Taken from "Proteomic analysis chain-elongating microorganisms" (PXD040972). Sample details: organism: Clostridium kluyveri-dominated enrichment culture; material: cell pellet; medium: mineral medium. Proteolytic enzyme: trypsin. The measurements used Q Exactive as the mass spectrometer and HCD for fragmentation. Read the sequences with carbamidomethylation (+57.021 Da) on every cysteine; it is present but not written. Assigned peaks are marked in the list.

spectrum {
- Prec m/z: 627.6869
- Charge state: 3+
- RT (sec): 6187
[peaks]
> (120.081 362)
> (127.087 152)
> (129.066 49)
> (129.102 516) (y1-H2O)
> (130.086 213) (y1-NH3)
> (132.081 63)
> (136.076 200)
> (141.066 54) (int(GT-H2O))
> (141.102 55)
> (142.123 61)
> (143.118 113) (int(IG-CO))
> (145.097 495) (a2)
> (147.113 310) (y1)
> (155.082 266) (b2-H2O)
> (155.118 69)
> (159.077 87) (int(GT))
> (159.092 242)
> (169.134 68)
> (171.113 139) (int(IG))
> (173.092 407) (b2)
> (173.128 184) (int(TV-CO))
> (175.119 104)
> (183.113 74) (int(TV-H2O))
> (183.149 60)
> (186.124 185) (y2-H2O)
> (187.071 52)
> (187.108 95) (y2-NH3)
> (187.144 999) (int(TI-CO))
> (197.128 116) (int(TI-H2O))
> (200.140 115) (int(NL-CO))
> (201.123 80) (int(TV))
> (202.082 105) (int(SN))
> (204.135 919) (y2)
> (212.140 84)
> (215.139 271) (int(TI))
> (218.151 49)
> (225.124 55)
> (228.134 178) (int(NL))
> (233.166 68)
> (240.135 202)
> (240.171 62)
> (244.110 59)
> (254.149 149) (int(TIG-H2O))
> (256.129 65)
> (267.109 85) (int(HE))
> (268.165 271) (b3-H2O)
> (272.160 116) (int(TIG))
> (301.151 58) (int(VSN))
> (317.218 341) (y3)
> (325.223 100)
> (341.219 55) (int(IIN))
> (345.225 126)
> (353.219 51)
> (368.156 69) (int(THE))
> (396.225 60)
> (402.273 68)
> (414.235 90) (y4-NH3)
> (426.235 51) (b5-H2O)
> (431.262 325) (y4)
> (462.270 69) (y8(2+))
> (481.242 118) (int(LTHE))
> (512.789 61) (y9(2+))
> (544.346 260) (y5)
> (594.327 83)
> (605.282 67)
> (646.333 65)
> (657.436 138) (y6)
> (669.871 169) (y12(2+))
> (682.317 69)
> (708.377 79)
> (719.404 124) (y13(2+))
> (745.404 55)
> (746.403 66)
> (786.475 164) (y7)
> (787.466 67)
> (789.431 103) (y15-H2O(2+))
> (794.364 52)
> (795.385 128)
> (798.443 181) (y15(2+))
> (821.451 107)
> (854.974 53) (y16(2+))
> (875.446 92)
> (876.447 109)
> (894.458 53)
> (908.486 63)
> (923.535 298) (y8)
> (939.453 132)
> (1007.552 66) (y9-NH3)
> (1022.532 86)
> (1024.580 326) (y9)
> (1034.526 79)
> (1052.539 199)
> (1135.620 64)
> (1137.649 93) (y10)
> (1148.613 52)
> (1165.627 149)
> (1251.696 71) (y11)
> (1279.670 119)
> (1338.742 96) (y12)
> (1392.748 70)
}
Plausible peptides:
1) ATIGTVSNLTHEIINIGK (firm, 99%)
Modified residues: none
Theoretical neutral mass: 1880.0367 Da
Intensity explained: 68%
Bond coverage: 15 of 17
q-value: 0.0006
Measured neutral mass: 1880.039 Da
Residues the ladder does not order: A1-T2, G4-T5